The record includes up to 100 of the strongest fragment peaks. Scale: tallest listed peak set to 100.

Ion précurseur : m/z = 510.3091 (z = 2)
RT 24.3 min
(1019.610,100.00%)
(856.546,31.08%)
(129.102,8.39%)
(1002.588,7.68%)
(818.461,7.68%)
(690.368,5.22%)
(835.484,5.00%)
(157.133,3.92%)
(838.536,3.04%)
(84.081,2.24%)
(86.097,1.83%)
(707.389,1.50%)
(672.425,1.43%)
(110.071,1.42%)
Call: AIKGVGRRY
Est. probability: 90%
Modifications: none
Calculated monoisotopic mass: 1018.6036 Da
Error: +0.0 ppm
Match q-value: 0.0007
Source protein: Small ribosomal subunit protein uS13 (RPS18, P62269)
Protein positions: 32-40
Organism: Homo sapiens
Precursor neutral mass: 1018.604 Da
Identified fragments:
| m/z | ion |
|---|---|
| 84.081 | K-NH3 immonium |
| 86.097 | L/I immonium |
| 157.133 | a2 |
| 690.368 | y6-NH3 |
| 707.389 | y6 |
| 818.461 | y7-NH3 |
| 835.484 | y7 |
| 838.536 | b8 |
| 1019.610 | p |

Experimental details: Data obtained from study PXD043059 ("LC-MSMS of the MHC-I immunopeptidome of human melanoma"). The biological source of the sample is Homo sapiens. Measurement was carried out with no protease digestion. Which instrument? orbitrap.